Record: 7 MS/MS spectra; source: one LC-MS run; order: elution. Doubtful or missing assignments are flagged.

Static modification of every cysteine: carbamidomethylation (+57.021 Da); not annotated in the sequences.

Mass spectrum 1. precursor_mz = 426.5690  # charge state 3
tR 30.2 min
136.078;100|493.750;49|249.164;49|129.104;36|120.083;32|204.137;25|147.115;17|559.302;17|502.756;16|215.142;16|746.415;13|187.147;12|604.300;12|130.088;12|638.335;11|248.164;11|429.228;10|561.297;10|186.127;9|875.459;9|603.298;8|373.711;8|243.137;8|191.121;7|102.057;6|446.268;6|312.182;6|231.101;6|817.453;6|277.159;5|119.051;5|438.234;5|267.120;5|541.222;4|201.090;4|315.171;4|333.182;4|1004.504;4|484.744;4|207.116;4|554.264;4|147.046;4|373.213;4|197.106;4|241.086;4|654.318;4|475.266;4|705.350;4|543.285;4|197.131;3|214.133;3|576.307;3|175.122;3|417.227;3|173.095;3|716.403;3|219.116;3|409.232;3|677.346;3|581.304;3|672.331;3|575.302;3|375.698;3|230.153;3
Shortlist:
- FAEITTNKPEK - 75%
Explained peaks: 102.06 = Imm-E | 120.08 = Imm-F | 129.10 = y1-H2O | 130.09 = y1-NH3 | 147.12 = y1 | 191.12 = a2 | 219.12 = b2 | 373.21 = y3 | 409.23 = y7++ | 716.40 = y6 | 817.45 = y7

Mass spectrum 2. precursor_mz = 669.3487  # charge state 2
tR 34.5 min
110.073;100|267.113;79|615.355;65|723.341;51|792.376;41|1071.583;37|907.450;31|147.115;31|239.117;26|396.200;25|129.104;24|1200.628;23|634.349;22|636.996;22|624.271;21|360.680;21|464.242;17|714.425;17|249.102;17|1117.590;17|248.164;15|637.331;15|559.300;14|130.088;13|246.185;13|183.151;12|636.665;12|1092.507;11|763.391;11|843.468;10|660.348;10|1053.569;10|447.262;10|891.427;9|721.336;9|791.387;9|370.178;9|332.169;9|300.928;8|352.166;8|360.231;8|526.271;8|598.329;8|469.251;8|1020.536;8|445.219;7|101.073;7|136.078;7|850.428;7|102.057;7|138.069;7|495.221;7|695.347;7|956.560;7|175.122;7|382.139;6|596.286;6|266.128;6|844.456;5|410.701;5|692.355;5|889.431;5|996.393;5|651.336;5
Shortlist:
- HES(fo)LEVPASNVK - 90%
Calculated monoisotopic mass: 1336.6623 Da
Mass error: +15.4 ppm
From protein: Small ribosomal subunit protein uS8 (rpsH, A0A1D2LJB2)
Protein positions: 22-33
Taxon: Brochothrix thermosphacta
Explained peaks: 102.06 = Imm-E | 110.07 = Imm-H | 129.10 = y1-H2O | 130.09 = y1-NH3 | 147.12 = y1 | 239.12 = a2 | 246.19 = y2 | 249.10 = b2-H2O | 267.11 = b2 | 360.23 = y3 | 370.18 = int(PASN) | 382.14 = b3 | 410.70 = b7++ | 447.26 = y4 | 469.25 = int(PASNV) | 495.22 = b4 | 598.33 = y6-NH3 | 615.36 = y6 | 624.27 = b5 | 660.35 = precursor-H2O++ | 695.35 = a6 | 714.43 = y7 | 723.34 = b6 | 843.47 = y8 | 891.43 = b8 | 956.56 = y9 | 1053.57 = y10-H2O | 1071.58 = y10 | 1092.51 = b10 | 1200.63 = y11

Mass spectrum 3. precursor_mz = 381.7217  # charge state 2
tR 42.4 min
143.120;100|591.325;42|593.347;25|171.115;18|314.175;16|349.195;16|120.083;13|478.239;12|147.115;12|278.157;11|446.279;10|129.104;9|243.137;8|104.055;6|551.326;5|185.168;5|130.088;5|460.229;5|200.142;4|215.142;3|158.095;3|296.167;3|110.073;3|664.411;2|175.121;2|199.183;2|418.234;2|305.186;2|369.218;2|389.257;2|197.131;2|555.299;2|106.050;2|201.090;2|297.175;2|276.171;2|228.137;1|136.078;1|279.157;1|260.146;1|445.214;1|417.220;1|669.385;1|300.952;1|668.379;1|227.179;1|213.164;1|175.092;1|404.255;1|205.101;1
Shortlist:
- GILEAMK isolated at M+1 - 99%
Calculated monoisotopic mass: 760.4153 Da
From protein: Shikimate dehydrogenase (NADP(+)) (aroE, A0A1D2LAQ0)
Protein positions: 134-140
Taxon: Brochothrix thermosphacta
Explained peaks: 104.06 = Imm-M | 129.10 = y1-H2O | 130.09 = y1-NH3 | 143.12 = a2 | 147.12 = y1 | 171.12 = b2 | 199.18 = int(IL-CO) | 201.09 = int(EA) | 215.14 = int(LE-CO) | 227.18 = int(IL) | 243.14 = int(LE) | 260.15 = y2-H2O | 278.16 = y2 | 296.17 = y5++ | 314.18 = int(LEA) | 349.20 = y3 | 445.21 = int(LEAM) | 460.23 = y4-H2O | 478.24 = y4 | 591.33 = y5

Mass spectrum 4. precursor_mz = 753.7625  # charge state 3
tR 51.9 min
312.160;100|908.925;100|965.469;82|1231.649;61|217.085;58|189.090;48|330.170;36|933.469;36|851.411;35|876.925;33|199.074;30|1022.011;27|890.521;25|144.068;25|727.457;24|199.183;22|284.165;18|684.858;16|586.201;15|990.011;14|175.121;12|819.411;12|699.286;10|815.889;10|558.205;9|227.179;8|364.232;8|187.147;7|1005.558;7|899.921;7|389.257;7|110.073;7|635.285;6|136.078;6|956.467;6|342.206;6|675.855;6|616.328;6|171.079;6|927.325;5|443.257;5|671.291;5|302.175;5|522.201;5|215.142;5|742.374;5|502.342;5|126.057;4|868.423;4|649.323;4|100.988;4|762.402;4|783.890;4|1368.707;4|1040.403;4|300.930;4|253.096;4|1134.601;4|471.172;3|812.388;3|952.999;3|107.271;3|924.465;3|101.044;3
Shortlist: no confident match

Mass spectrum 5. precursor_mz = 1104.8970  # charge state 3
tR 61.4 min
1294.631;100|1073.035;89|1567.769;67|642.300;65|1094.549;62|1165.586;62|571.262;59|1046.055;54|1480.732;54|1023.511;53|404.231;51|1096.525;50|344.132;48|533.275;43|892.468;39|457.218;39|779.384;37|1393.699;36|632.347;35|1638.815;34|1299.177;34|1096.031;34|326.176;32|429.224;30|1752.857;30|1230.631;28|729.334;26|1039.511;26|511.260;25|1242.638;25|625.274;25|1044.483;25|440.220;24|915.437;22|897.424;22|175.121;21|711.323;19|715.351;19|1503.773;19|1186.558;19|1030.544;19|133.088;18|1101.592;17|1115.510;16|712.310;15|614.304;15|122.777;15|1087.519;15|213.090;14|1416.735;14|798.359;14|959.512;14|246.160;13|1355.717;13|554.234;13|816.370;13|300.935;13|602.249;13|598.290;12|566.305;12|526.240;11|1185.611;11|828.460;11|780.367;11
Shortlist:
- TADGEQIIDVDEVIVNHGYEIDNALIEQAK isolated at M+1 - 55%
Explained peaks: 602.25 = b6 | 1242.64 = y22++ | 1299.18 = y23++ | 1355.72 = y24++ | 1480.73 = b14-H2O | 1503.77 = y27-H2O++

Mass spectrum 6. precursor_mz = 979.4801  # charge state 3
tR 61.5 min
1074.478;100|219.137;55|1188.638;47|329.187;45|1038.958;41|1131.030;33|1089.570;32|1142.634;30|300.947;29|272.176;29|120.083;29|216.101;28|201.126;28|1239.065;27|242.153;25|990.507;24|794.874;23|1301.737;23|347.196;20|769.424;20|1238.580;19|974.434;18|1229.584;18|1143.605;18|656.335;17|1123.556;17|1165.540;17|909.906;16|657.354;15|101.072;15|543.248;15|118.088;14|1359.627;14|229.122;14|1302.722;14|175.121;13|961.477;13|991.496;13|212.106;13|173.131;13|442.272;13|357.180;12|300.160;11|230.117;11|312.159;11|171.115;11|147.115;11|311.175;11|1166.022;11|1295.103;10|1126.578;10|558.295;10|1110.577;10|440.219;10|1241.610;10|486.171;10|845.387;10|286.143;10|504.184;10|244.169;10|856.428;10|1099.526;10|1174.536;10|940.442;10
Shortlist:
- DLGATIHRFDDEAM(ox)TEEEAISQLQTV isolated at M+1 - 98%
Calculated monoisotopic mass: 2934.3553 Da
From protein: UDP-N-acetylglucosamine 1-carboxyvinyltransferase (murA, A0A1D2JY01)
Protein positions: 408-433
Taxon: Brochothrix thermosphacta
Explained peaks: 101.07 = Imm-Q | 118.09 = y1 | 120.08 = Imm-F | 171.12 = int(LG) | 201.13 = a2 | 212.11 = int(QT-H2O) | 216.10 = int(SQ) | 219.14 = y2 | 229.12 = b2 | 230.12 = int(QT) | 242.15 = int(QL) | 286.14 = b3 | 329.19 = y3-H2O | 347.20 = y3 | 357.18 = b4 | 440.22 = b5-H2O | 442.27 = y4-H2O | 794.87 = b14++ | 845.39 = b15++ | 909.91 = b16++ | 974.43 = b17++ | 1038.96 = b18++ | 1074.48 = b19++ | 1126.58 = b10 | 1165.54 = b21-H2O++ | 1166.02 = b21-NH3++ | 1174.54 = b21++ | 1241.61 = b11 | 1295.10 = b23++

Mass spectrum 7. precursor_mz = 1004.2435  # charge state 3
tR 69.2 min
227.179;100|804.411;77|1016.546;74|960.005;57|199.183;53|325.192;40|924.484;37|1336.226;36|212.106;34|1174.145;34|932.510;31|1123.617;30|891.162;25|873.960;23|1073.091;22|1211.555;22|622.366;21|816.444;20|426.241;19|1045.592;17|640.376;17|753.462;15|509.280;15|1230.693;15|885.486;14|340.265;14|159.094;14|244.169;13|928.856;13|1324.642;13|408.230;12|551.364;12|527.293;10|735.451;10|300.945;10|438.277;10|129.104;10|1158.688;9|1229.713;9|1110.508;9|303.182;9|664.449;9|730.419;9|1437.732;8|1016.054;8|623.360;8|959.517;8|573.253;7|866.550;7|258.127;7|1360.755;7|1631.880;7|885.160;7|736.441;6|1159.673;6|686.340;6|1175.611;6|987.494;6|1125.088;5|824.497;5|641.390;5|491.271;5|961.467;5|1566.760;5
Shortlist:
- LILPNLTTILATN(deam)GDVMALIKPQFEAGR - 99%
Calculated monoisotopic mass: 3009.6573 Da
Mass error: +17.1 ppm
From protein: Putative 2'-O-ribose RNA methyltransferase (yqxC, A0A1D2JWQ7)
Protein positions: 162-189
Taxon: Brochothrix thermosphacta
Explained peaks: 199.18 = a2 | 212.11 = int(PN) | 227.18 = b2 | 303.18 = y3 | 325.19 = int(LPN) | 340.27 = b3 | 426.24 = int(PNLT) | 438.28 = int(ILPN) | 527.29 = int(PNLTT) | 551.36 = b5 | 640.38 = int(PNLTTI) | 664.45 = b6 | 730.42 = y13++ | 804.41 = y7 | 816.44 = y15++ | 866.55 = b8 | 873.96 = y16++ | 924.48 = y17++ | 928.86 = y26+++ | 932.51 = y8 | 960.01 = y18++ | 1016.55 = y19++ | 1045.59 = y9 | 1073.09 = y20++ | 1123.62 = y21++ | 1158.69 = y10 | 1174.15 = y22++ | 1229.71 = y11 | 1336.23 = y25++ | 1360.76 = y12 | 1631.88 = y15

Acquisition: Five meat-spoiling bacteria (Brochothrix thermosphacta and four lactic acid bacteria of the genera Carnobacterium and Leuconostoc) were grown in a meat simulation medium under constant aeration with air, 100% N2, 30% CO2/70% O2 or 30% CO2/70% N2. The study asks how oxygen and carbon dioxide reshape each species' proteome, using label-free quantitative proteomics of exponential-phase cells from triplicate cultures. Recorded for this sample: material: bacterial cells; medium: meat simulation medium; time: exponential growth phase. The enzyme used for digestion was trypsin. For these measurements the instrument was Q Exactive HF-X and fragmentation was done by HCD.